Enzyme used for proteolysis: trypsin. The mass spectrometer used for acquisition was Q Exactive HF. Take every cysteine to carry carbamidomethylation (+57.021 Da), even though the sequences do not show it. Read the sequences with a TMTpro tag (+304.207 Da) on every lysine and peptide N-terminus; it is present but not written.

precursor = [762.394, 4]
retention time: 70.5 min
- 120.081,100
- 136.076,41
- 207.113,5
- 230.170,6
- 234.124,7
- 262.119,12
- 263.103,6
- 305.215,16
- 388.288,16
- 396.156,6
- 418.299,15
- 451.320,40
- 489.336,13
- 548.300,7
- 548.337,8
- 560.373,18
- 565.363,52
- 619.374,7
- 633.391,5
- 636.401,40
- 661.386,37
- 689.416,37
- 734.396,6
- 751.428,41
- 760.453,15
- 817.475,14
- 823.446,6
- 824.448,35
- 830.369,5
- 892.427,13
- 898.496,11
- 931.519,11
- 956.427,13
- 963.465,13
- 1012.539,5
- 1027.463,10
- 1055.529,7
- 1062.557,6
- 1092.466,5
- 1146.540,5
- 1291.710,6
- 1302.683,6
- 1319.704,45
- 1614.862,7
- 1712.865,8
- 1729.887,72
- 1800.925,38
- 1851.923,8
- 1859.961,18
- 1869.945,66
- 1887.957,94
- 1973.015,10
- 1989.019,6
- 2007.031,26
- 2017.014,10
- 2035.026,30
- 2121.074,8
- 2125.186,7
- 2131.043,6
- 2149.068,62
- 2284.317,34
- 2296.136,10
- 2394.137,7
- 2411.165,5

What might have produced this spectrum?
#1 LAAEAGNMTRPPTDASFNFDANK, probability 99%

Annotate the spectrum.
120.081 (Imm-F), 1887.957 (b16), 1729.887 (b14), 1869.945 (b16-H2O), 2149.068 (b18), 565.363 (y2), 1319.704 (b10), 751.428 (y4), 636.401 (y3), 451.320 (y1), 1800.925 (b15), 689.416 (b4), 2035.026 (b17), 2007.031 (a17), 1859.961 (a16), 560.373 (b3), 305.215 (cleaved tag), 418.299 (b1), 760.453 (b5), 817.475 (b6), 489.336 (b2), 262.119 (int(FN)), 898.496 (y5), 931.519 (b7), 2296.136 (b19), 2017.014 (b17-H2O), 2121.074 (a18), 548.337 (y2-NH3), 1712.865 (b14-NH3), 619.374 (y3-NH3), 234.124 (int(FN-CO)), 1614.862 (b13), 2394.137 (b20-NH3), 2131.043 (b18-H2O), 1062.557 (b8), 1302.683 (b10-NH3), 263.103 (int(FD)), 734.396 (y4-NH3), 1291.710 (a10), 2411.165 (b20), 1012.539 (y6)
Likely interfering peptide: DAGIYYCLASNNYGM[Oxidation]VR [z=3] - 548.300 (b3), 661.386 (b4), 824.448 (b5), 956.427 (y8), 1027.463 (y9)